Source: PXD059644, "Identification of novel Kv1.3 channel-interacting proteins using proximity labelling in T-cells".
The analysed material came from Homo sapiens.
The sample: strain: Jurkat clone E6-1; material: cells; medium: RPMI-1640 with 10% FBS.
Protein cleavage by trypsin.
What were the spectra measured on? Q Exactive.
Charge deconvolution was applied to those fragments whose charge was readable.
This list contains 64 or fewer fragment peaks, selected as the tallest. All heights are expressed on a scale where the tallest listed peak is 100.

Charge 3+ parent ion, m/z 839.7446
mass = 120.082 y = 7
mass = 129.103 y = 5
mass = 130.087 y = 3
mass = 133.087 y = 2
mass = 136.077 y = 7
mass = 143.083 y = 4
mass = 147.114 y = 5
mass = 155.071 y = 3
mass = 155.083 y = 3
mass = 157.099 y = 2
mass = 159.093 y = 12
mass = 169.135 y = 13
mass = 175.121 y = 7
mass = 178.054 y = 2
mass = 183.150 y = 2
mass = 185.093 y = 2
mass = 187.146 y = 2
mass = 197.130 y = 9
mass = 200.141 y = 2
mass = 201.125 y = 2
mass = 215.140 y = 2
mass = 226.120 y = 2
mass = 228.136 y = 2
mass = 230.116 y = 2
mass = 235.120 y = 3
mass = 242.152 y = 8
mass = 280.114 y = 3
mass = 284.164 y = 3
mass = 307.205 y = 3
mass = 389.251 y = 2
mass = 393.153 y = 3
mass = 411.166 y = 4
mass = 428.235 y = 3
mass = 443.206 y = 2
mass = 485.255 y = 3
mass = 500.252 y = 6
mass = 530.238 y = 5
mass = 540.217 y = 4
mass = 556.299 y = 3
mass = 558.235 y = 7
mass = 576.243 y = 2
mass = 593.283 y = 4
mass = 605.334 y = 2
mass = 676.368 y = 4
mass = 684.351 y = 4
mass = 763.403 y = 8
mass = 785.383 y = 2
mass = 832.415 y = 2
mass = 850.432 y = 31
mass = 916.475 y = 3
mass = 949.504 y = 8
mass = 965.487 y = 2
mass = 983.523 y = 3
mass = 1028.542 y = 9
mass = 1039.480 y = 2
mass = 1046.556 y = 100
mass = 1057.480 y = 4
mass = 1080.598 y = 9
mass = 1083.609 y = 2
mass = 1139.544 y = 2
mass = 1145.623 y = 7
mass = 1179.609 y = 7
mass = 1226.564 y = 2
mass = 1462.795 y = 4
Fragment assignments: 175.12 y1 +R | 389.25 y3 +LT | 605.33 y5 +SE | 676.37 y6 +A | 763.40 y7 +S | 850.43 y8 +S | 949.50 y9 +V | 1046.56 y10 +P | 1145.62 y11 +V | 143.08 b2 +AA | 242.15 b3 +V | 428.24 b4 +W | 485.26 b5 +G | 556.30 b6 +A | 684.35 b7 +Q | 832.42 y8-H2O | 1028.54 y10-H2O | 169.14 internal VP-CO | 187.15 internal LT-CO | 197.13 internal VP | 200.14 internal QV-CO | 215.14 internal LT | 228.14 internal QV | 230.12 internal TQ | 284.16 internal PVS | 443.21 internal WGAQ | 159.09 imm(W)
Likeliest peptide: AAVWGAQGQNC[Carbamidomethyl]TQVPVSSASELTR
Confidence: very strong
PTMs: carbamidomethylation on C11
Chemical formula: C105H169N33O37S
Error: +1.7 ppm
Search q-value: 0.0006
Protein: Isoform 3 of Zinc finger CCCH-type antiviral protein 1 (ZC3HAV1, Q7Z2W4-3)
Position in protein: 582-605
Protein's organism: Homo sapiens
Precursor neutral mass: 2516.212 Da